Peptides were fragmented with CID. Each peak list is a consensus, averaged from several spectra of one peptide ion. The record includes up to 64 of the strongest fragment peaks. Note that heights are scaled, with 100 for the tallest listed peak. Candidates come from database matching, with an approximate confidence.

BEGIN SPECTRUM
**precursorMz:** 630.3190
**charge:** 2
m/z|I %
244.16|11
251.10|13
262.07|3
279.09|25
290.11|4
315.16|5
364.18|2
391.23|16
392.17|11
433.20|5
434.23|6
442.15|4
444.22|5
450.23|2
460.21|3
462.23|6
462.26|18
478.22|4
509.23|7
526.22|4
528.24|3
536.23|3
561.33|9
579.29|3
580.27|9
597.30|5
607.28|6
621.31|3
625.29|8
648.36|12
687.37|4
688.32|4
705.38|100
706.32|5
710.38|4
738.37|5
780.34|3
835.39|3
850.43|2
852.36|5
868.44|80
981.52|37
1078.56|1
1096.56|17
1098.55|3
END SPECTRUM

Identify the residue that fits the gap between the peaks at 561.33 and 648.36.
The distance between the peaks is 87.03, which fits the residue mass of serine (S), 87.03.

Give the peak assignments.
y_2 +PK	244.16
y_3 +F	391.23
y_4 +A	462.26
y_5 +V	561.33
y_6 +S	648.36
y_7 +G	705.38
y_8 +Y	868.44
y_9 +L	981.52
y_10 +D	1096.56
b_2 +YD	279.09
b_3 +L	392.17
y_7-H2O	687.37
y_8-H2O	850.43
b_7-H2O	780.34
a_2	251.10
a_3	364.18
precursor-H2O++	621.31
internal GSVA	315.16

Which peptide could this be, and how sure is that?
YDLYGSVAFPK
Chance of being right: 99%